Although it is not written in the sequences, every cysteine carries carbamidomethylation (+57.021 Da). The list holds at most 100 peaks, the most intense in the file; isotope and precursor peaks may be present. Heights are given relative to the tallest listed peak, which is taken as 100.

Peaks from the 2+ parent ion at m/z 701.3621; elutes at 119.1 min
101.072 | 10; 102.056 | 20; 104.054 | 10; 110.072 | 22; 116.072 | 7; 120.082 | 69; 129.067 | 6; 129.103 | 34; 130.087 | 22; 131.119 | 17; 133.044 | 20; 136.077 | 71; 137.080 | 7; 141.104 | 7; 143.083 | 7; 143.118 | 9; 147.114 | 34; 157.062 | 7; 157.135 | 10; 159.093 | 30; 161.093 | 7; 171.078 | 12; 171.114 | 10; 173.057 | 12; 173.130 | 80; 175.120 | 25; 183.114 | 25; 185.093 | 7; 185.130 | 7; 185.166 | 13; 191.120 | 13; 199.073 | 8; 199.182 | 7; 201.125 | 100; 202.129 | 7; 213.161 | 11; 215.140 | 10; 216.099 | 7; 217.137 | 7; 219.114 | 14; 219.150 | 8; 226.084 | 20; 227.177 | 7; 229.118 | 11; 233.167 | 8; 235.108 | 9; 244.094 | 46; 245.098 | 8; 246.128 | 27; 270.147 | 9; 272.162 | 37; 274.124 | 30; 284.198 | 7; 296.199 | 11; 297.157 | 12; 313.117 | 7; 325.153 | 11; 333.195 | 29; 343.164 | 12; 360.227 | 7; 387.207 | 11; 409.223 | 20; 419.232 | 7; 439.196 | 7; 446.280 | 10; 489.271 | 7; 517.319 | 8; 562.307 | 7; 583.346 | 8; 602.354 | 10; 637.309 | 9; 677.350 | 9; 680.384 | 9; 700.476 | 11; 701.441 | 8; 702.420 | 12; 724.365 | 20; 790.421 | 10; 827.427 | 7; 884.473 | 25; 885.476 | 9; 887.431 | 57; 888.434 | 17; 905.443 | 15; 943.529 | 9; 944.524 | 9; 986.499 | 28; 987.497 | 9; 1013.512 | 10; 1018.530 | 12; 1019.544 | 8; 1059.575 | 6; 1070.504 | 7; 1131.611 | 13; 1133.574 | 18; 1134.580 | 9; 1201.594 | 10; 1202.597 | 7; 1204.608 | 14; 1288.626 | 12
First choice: ISSTEGFYALWK
ID confidence: 0.99
Mods: none | Calculated monoisotopic mass: 1400.6976 Da | Explained intensity: 39% | Bonds covered: 9 of 11 | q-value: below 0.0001 | Protein's organism: Candida albicans
Fragment annotation:
- 102.056: imm. E
- 120.082: imm. F
- 129.103: y1-H2O
- 130.087: y1-NH3
- 136.077: imm. Y
- 137.080: imm. Y M+1
- 147.114: y1
- 159.093: imm. W
- 173.130: a2
- 183.114: b2-H2O
- 201.125: b2
- 202.129: b2 M+1
- 270.147: b3-H2O
- 333.195: y2
- 446.280: y3
- 517.319: y4
- 680.384: y5
- 884.473: y7
- 885.476: y7 M+1
- 1013.512: y8
- 1201.594: y10
- 1202.597: y10 M+1
- 1288.626: y11

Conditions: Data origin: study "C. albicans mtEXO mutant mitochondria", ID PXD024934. Sample source (organism): Candida albicans. Recorded for this sample: material: isolated mitochondria; extract: FASP trypsin digest. The digesting enzyme was trypsin. MS instrument: LTQ Orbitrap Elite | fragmentation: HCD.